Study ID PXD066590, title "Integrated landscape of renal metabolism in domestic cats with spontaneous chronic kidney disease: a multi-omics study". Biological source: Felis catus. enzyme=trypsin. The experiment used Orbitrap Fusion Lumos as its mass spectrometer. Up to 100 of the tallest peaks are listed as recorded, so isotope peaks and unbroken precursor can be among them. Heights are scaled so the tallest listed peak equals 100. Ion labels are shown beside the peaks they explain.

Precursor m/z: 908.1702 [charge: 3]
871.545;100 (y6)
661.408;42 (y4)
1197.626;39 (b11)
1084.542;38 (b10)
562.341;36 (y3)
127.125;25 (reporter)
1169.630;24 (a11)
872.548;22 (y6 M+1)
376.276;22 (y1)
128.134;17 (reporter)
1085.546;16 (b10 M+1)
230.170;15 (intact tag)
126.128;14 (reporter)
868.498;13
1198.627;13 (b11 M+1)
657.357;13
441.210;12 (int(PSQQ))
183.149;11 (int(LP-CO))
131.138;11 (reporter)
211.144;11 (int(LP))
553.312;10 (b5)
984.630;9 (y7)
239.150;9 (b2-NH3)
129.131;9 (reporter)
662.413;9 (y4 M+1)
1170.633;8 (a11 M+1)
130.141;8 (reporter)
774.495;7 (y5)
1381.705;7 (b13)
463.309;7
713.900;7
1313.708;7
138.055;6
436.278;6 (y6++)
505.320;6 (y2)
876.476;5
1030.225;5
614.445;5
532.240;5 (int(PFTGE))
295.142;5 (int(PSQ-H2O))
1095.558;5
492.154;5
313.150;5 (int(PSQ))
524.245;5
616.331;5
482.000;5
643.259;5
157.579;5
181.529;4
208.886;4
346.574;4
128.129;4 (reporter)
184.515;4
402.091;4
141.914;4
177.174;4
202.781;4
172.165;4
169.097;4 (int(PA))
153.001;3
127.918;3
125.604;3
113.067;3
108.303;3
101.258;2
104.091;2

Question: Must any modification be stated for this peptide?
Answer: Yes. The peptide carries the following: a TMT 6/10/11-plex tag on K23.

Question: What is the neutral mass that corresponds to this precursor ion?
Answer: 2721.489 Da, obtained as 3 × (m/z − 1.00728).

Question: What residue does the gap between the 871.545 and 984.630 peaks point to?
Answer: Gap: 113.085 | Match: leucine or isoleucine (L/I) | Residue mass: 113.084

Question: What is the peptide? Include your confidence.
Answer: VRPAEPFTGELPSQQTLPIVGEK[TMT6plex]
Chance of being right: 99%

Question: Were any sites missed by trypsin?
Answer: It has none.

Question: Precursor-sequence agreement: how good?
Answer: The deviation from the calculated m/z of 908.1708 is -0.6 ppm.